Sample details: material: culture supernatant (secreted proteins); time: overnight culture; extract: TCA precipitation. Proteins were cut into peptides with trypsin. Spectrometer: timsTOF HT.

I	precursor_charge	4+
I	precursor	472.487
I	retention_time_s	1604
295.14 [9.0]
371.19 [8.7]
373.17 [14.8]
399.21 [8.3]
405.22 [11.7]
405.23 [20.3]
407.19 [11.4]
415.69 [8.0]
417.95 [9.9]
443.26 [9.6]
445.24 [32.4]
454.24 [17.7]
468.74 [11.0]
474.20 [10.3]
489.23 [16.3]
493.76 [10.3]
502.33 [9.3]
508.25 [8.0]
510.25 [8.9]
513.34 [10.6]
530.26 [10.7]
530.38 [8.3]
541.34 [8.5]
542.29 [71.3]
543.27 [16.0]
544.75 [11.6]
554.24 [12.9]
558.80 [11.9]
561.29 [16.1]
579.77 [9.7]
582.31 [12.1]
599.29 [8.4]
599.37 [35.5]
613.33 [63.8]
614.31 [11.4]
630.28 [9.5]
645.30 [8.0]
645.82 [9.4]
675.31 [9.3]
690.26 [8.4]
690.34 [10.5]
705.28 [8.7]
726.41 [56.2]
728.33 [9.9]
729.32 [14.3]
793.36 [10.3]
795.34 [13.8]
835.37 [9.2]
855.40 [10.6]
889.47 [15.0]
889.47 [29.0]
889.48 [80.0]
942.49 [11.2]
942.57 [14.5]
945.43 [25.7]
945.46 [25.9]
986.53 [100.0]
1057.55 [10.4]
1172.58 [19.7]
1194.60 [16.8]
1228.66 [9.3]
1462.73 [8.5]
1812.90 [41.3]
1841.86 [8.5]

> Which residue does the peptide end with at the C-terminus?
Arginine, R.

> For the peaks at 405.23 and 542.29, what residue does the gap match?
The peaks are 137.06 apart, matching histidine (H) with residue mass 137.06.

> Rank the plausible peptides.
GQTDKYHAPYIAHVMR (high)

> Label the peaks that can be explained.
| m/z | ion |
|---|---|
| 405.23 | y3 |
| 407.19 | b7-NH3 2+ |
| 415.69 | b7 2+ |
| 445.24 | y7 2+ |
| 493.76 | y8 2+ |
| 530.26 | b5 |
| 542.29 | y4 |
| 582.31 | PYIAH internal |
| 613.33 | y5 |
| 675.31 | b6-H2O |
| 726.41 | y6 |
| 889.47 | y7 |
| 986.53 | y8 |
| 1057.55 | y9 |
| 1194.60 | y10 |
| 1812.90 | y15-NH3 |

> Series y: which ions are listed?
y3, y4, y5, y6, y7, y8, y9 and y10.